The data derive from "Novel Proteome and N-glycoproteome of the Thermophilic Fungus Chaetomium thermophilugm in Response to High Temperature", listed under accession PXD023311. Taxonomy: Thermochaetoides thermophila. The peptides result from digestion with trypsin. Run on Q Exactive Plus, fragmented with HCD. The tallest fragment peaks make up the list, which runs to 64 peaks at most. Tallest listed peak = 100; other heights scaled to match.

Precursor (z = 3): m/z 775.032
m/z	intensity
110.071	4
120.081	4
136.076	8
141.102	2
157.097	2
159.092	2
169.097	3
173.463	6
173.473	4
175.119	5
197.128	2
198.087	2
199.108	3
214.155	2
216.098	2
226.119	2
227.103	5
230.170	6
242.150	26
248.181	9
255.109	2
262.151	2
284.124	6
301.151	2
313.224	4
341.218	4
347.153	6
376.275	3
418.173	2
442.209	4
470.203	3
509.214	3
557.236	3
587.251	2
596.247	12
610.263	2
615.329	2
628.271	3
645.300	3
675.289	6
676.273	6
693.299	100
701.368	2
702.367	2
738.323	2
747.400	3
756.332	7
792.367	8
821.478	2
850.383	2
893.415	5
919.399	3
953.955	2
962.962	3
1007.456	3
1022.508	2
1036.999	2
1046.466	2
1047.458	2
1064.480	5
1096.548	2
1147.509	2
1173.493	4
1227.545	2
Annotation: 175.119 -> y1+ +R, 262.151 -> y2+ +S, 509.214 -> y4+ +SC[Carbamidomethyl], 255.109 -> y4++, 596.247 -> y5+ +S, 693.299 -> y6+ +P, 347.153 -> y6++, 792.367 -> y7+ +V, 893.415 -> y8+ +T, 1007.456 -> y9+ +N, 1064.480 -> y10+ +G, 1227.545 -> y11+ +Y, 850.383 -> y15++, 242.150 -> b3+ +AGI, 341.218 -> b4+ +V, 1096.548 -> b11+, 675.289 -> y6-H2O+, 676.273 -> y6-NH3+, 1046.466 -> y10-H2O+, 1047.458 -> y10-NH3+, 214.155 -> a3+, 313.224 -> a4+, 197.128 -> int(VP), 198.087 -> int(NT-H2O), 199.108 -> int(PE-CO), 216.098 -> int(NT), 227.103 -> int(PE), 284.124 -> int(PEG), 470.203 -> int(PEGW), 557.236 -> int(PEGWS), 628.271 -> int(PEGWSA), 136.076 -> immonium Y, 159.092 -> immonium W
Sequence: AGIVPEGWSAQYGNTVPSSC[Carbamidomethyl]SR
P(correct): 99%
Modifications: carbamidomethylation on C20 | Molecular formula: C99H151N29O34S | Calculated mass: 2322.0699 Da | Species: Chaetomium thermophilum | Measured neutral mass: 2322.074 Da | Order not fixed by the main ion series: A1-I3, P5-G7, W8-Q11, S19-C20